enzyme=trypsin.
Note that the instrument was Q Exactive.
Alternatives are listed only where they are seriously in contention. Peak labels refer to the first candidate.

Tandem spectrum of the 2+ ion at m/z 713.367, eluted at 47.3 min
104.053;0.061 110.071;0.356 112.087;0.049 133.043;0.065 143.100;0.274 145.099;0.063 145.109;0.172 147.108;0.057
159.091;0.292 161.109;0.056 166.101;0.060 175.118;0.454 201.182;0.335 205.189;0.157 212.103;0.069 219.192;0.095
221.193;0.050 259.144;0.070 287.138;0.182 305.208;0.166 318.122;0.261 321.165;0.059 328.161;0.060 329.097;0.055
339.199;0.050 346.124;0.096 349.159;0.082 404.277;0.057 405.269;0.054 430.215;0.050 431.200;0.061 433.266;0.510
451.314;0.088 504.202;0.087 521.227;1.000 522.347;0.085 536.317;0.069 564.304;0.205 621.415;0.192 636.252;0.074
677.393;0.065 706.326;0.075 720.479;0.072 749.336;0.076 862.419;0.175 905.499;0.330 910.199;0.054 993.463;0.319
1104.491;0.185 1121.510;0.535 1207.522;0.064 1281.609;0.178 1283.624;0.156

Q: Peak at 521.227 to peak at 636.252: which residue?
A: The gap comes to 115.025. The residue that fits is aspartate (D), residue mass 115.027.

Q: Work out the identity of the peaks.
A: y3 (521.23); b1 (433.27); y1 (175.12); b5 (905.50); y7 (993.46); imm W (159.09); y2-NH3 (318.12); b2 (564.30); y6 (862.42); y3-NH3 (504.20); y5 (749.34); y4 (636.25); a2 (536.32); b3 (677.39); imm C(cam) (133.04); imm M (104.05); a1 (405.27); imm R-NH3 (112.09)

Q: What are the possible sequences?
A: (itraq8)-QMLLDWC(cam)R - 99%

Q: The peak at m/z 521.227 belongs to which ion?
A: m/z 521.227 is due to y3, that is, the last 3 residues (WCR), charge 1+.